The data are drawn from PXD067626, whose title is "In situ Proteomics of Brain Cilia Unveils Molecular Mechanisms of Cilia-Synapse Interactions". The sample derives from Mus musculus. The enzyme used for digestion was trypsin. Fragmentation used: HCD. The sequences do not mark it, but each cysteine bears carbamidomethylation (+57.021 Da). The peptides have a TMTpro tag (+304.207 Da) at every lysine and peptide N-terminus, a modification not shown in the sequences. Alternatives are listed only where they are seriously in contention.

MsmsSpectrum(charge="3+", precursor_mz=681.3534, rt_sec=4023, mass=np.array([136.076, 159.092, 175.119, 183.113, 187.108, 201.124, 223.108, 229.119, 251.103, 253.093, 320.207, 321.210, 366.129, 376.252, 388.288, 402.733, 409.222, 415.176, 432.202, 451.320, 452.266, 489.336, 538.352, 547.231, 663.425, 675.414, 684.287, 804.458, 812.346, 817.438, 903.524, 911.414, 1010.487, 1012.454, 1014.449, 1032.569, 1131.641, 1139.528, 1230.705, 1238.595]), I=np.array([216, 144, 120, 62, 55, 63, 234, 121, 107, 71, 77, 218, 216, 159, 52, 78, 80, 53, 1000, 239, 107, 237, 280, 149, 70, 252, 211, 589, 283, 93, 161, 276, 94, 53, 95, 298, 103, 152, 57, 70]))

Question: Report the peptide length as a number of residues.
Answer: 14 residues in total.

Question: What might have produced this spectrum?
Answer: ALWEVEVVQHDPCR (confident, 99%)

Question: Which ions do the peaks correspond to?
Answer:
432.202  y3
804.458  b4
1032.569  b6
812.346  y6
911.414  y7
675.414  b3
489.336  b2
684.287  y5
903.524  b5
376.252  b1
1139.528  y9
547.231  y4
159.092  immonium W
229.119  EV internal
175.119  y1
1131.641  b7
1010.487  y8
253.093  HD internal
1238.595  y10
201.124  EV-CO internal
1230.705  b8
415.176  y3-NH3

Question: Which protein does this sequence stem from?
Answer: Inositol 1,4,5-trisphosphate-gated calcium channel ITPR1 (Itpr1, P11881), residues 280 to 293.

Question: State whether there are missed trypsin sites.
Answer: It has none.

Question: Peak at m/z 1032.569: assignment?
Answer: At m/z 1032.569 the ion is b6, which denotes the first 6 residues (ALWEVE), charge 1+.

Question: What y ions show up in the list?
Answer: y1, y3, y4, y5, y6, y7, y8, y9 and y10.